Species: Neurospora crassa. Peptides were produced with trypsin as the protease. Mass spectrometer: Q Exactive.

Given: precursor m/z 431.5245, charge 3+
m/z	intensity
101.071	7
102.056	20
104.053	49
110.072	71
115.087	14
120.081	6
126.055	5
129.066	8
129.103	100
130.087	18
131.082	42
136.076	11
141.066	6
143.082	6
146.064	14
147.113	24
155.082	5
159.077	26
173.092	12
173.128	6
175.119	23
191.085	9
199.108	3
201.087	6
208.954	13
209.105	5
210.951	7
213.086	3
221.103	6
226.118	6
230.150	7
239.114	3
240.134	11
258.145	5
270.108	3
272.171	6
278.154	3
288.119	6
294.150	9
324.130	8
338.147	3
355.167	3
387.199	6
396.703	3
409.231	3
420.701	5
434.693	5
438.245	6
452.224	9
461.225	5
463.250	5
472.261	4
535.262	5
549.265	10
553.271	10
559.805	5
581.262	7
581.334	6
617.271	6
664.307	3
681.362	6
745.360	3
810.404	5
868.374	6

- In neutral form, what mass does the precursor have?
  With 1.00728 as the proton mass, (m/z − 1.00728) × 3 = 1291.552 Da.

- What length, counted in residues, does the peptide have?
  The peptide is 11 residues long.

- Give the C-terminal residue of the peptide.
  Lysine (K).

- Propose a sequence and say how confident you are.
  MSAEEKDAHM[Oxidation]K, 0.98

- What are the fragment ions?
    102.056 imm E
  104.053 imm M
  110.072 imm H
  129.103 y1-H2O
  130.087 y1-NH3
  147.113 y1
  191.085 a2
  230.150 y2-CH4SO
  270.108 int. SAE-H2O
  288.119 int. SAE
  294.150 y2
  324.130 int. DAH
  438.245 y4-CH4SO
  452.224 int. KDAH
  549.265 y10-CH4SO(2+)
  553.271 y5-CH4SO
  581.262 y10(2+)
  617.271 y5
  745.360 y6

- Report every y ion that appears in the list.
  y1, y2, y5, y6 and y10.

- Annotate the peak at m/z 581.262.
  The peak at m/z 581.262 comes from y10(2+), that is, the last 10 residues (SAEEKDAHMK), charge 2+.

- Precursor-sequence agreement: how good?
  The calculated m/z comes out at 431.5252, for an error of -1.5 ppm.